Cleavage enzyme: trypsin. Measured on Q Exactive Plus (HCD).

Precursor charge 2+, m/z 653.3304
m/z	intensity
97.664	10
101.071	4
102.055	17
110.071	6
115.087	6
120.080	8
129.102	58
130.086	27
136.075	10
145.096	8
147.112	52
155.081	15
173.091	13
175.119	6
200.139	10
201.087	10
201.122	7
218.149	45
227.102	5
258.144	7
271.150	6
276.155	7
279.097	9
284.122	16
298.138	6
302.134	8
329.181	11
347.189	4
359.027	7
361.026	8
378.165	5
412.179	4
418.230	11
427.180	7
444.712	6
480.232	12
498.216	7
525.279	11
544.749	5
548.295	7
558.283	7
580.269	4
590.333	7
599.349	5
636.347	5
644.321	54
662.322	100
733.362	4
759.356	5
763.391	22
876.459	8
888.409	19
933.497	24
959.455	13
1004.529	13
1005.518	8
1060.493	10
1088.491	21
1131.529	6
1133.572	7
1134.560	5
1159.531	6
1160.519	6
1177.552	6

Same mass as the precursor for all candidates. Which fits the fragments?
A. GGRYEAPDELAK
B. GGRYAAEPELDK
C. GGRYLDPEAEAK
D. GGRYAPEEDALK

Choice C, GGRYLDPEAEAK.

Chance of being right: 0.90
Assignments: 147.112 -> y(1) | 218.149 -> y(2) | 347.189 -> y(3) | 418.230 -> y(4) | 644.321 -> y(6) | 759.356 -> y(7) | 271.150 -> b(3) | 662.322 -> b(6) | 888.409 -> b(8) | 444.712 -> b(8) 2+ | 959.455 -> b(9) | 480.232 -> b(9) 2+ | 1088.491 -> b(10) | 544.749 -> b(10) 2+ | 1159.531 -> b(11) | 580.269 -> b(11) 2+ | 129.102 -> y(1)-H2O | 130.086 -> y(1)-NH3 | 200.139 -> y(2)-H2O | 201.122 -> y(2)-NH3 | 329.181 -> y(3)-H2O | 1060.493 -> a(10) | 173.091 -> int EA-CO | 201.087 -> int EA | 227.102 -> int PE | 298.138 -> int PEA | 427.180 -> int PEAE | 498.216 -> int PEAEA | 102.055 -> immonium E | 136.075 -> immonium Y